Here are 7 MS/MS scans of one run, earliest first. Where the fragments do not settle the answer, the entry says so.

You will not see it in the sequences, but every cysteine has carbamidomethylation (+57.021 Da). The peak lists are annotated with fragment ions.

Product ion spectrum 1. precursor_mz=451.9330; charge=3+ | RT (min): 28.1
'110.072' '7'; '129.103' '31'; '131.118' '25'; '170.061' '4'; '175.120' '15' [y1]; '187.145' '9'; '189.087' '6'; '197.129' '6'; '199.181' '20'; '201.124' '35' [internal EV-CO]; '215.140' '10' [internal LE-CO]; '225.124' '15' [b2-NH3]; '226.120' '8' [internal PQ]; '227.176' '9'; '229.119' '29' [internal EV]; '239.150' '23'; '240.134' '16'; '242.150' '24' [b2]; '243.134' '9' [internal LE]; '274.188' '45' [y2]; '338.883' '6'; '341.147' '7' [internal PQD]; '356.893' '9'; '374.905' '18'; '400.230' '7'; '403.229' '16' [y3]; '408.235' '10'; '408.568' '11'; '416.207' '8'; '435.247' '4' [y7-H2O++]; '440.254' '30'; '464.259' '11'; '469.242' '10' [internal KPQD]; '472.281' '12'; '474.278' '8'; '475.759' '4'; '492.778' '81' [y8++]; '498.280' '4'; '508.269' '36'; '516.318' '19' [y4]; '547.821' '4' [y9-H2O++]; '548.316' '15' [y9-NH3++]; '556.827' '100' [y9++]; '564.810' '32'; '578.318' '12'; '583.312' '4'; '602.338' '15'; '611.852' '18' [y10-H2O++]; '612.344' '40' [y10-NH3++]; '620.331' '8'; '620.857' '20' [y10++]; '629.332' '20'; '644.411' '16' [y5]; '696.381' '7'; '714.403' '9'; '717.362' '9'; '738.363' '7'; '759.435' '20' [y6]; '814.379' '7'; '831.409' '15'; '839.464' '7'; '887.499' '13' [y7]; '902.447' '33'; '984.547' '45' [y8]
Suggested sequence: LQKPQDKLEVR
P(correct): 99%
Lower-ranked matches: none
Modified residues: none
Molecular formula: C59H104N18O18

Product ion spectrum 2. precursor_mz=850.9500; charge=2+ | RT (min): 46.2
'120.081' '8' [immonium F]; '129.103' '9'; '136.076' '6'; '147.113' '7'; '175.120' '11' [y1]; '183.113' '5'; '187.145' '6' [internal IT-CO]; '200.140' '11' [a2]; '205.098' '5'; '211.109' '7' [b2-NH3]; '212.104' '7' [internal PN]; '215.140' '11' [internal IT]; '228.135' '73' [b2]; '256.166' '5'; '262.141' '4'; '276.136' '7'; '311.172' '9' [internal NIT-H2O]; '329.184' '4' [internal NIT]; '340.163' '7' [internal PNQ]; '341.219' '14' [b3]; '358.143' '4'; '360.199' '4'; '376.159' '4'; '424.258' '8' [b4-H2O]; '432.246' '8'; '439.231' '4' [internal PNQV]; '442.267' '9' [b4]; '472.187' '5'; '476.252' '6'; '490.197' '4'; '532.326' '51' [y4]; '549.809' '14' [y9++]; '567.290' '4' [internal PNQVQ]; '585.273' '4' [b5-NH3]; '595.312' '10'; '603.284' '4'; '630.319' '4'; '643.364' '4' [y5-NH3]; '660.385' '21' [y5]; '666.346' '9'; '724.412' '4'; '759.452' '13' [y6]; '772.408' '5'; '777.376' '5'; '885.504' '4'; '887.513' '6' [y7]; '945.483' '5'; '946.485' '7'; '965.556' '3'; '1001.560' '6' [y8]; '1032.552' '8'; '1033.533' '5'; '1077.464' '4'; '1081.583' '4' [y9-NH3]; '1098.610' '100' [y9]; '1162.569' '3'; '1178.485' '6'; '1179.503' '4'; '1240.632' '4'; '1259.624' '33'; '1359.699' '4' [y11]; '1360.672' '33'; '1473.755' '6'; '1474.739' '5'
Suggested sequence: INITCPNQVQPFLR with an M+1 precursor
P(correct): 70%
Lower-ranked matches: INITCPN(deam)QVQPFLR [20%]

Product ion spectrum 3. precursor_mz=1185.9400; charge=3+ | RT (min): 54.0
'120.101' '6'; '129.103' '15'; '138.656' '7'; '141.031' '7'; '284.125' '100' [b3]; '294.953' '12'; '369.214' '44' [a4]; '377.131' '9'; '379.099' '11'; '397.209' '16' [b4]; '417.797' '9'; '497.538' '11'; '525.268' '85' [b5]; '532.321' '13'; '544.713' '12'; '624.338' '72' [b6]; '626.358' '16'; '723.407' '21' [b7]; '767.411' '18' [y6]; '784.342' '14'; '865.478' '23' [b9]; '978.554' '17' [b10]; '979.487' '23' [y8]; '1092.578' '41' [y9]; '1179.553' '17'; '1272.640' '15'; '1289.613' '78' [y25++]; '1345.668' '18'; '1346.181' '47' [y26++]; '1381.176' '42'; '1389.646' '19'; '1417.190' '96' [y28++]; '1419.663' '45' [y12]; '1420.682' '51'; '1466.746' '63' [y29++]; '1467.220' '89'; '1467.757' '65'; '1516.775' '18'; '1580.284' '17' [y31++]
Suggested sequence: PADIQVVAALGDSLTAGN(deam)GIGSKPDDLPDVTTQYR
P(correct): 90%
Lower-ranked matches: none
Modified residues: deamidation on N18
Molecular formula: C153H247N41O56

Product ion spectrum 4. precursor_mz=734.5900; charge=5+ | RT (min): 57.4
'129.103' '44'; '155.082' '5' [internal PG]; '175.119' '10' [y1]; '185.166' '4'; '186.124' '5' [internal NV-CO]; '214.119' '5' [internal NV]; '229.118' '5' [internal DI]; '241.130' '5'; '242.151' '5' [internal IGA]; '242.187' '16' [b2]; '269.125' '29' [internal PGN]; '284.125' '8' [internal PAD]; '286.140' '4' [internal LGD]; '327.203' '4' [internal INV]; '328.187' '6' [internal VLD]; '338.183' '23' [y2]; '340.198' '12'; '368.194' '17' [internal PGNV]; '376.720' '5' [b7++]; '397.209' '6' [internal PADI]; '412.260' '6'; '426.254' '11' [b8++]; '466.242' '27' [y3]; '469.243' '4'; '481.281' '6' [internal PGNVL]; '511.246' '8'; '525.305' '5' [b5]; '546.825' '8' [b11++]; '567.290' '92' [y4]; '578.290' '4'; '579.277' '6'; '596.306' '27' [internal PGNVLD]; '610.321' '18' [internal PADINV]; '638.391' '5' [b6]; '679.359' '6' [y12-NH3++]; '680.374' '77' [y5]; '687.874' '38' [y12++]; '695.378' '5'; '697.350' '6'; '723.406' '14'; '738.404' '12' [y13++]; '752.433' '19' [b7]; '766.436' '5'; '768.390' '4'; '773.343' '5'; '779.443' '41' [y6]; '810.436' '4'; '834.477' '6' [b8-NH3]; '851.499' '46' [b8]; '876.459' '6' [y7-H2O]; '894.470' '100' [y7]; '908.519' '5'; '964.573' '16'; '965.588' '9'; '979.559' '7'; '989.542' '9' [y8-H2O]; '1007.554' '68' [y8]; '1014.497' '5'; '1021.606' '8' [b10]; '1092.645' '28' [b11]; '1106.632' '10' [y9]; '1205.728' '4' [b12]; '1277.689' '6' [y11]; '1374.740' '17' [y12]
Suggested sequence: LKPADINVIGALGDSLTAGN(deam)GAGSTPGNVLDVLTQYR
P(correct): 95%
Lower-ranked matches: LKPADINVIGALGDSLTAGNGAGSTPGNVLDVLTQYR with an M+1 precursor [5%]
Modified residues: deamidation on N20
Molecular formula: C159H262N44O55

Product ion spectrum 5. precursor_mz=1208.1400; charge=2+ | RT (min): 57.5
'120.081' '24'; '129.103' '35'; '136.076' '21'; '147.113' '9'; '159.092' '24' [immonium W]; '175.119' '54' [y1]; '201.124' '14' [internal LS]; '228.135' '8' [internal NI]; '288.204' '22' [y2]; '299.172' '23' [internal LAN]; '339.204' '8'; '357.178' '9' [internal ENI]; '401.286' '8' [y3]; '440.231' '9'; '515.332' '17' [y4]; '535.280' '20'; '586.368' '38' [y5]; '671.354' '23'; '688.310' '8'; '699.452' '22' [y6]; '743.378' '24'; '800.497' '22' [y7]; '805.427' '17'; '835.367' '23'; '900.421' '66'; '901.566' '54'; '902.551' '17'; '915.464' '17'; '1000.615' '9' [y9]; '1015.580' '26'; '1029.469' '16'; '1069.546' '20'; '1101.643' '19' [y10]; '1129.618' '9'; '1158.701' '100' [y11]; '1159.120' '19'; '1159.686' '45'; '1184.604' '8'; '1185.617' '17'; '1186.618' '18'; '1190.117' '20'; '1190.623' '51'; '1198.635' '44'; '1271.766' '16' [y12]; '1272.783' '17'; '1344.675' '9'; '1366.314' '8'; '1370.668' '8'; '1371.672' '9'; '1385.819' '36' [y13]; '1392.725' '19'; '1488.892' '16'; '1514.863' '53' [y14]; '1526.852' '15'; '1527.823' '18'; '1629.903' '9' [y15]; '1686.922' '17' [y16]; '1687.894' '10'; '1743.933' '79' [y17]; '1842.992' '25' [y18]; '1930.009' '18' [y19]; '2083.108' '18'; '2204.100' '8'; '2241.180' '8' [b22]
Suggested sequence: (ac)-GLSWSVGGDENIGTVTTLANILR
P(correct): 99%
Lower-ranked matches: none
Modified residues: acetylation on the N-terminus
Molecular formula: C105H171N29O36

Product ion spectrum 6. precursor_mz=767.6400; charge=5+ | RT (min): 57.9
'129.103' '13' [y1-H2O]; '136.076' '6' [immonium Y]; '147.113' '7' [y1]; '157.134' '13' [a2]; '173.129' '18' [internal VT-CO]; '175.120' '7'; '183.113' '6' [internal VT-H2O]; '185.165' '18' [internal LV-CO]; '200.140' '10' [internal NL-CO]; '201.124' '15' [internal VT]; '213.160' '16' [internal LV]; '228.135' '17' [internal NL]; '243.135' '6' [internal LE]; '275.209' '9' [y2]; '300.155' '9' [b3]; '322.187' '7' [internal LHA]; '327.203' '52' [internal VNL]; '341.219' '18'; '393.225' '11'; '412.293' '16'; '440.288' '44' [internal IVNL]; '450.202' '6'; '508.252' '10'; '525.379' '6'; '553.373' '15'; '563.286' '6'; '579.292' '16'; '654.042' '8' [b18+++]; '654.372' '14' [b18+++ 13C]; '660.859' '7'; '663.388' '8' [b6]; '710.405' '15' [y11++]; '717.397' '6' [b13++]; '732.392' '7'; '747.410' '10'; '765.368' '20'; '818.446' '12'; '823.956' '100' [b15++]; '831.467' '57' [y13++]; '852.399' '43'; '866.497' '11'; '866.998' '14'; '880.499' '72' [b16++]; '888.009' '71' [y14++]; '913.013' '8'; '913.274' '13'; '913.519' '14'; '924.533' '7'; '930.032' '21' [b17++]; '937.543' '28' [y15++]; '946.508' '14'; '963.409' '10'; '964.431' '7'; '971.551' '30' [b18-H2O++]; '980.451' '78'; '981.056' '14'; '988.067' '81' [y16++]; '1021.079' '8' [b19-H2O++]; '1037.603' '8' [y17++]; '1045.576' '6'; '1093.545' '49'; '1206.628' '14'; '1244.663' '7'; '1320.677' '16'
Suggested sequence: ALDILHAEVPRAFVNLVTVLEIVNLRELYQEKK with an M+1 precursor
P(correct): 90%
Lower-ranked matches: none
Modified residues: none
Molecular formula: C176H290N46O49

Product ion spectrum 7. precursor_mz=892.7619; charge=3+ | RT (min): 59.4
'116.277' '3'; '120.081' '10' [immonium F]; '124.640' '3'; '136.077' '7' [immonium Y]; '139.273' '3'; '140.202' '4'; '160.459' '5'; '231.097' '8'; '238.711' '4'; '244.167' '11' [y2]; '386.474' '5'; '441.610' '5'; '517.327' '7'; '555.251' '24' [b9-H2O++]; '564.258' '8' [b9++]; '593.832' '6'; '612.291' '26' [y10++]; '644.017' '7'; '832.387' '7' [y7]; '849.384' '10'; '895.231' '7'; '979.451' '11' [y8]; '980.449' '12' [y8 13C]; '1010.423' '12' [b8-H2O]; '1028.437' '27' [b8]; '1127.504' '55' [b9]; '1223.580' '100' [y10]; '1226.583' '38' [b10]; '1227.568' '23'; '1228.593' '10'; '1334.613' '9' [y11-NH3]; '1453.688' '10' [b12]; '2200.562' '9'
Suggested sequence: YDTREDFTVVVQPFFENVDMPK
P(correct): 90%
Lower-ranked matches: none
Modified residues: none
Molecular formula: C122H178N28O38S

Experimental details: The sample comes from Homo sapiens. enzyme=trypsin. Fragmented by HCD.